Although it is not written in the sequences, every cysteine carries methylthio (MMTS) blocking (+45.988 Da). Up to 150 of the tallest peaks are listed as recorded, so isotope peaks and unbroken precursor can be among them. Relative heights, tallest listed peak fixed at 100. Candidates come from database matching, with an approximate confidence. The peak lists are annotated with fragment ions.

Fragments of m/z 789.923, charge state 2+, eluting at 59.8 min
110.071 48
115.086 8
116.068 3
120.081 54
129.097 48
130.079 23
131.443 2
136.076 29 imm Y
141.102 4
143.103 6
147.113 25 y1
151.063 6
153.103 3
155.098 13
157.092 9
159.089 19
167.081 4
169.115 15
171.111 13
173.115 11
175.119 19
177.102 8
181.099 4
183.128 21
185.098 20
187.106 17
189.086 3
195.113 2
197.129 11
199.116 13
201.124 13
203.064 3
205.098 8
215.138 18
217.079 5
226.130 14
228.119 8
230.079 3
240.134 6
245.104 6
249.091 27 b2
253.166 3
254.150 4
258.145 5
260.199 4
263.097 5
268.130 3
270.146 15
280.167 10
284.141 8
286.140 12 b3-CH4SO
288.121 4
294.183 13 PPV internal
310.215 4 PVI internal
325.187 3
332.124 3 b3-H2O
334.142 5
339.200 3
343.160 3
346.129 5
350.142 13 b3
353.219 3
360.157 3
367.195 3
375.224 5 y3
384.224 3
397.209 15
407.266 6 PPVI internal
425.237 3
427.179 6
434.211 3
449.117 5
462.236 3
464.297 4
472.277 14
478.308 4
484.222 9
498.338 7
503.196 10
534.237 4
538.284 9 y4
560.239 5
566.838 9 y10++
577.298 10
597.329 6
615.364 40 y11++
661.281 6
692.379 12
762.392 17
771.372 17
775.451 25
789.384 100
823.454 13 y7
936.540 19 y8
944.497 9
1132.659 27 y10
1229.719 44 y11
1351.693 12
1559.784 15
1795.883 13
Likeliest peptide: TM(ox)TPPVIATLYLDK
Confidence: confident, 99%
Calculated monoisotopic mass: 1577.8375 Da
Intensity explained: 25%
Backbone bonds with an ion: 8 of 13
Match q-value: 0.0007
Source protein: Complement C3-like isoform X1 (C3, A0AAD8CN44)
Protein positions: 1018-1031
Termini: one end was not made by the enzyme

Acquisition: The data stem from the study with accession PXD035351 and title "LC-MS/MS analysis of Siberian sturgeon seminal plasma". Derived from Acipenser baerii. Conditions of this sample: material: seminal plasma; treatment: LH-RH injection. Proteolysis was carried out with trypsin. Mass spectrometer used: Orbitrap Exploris 480.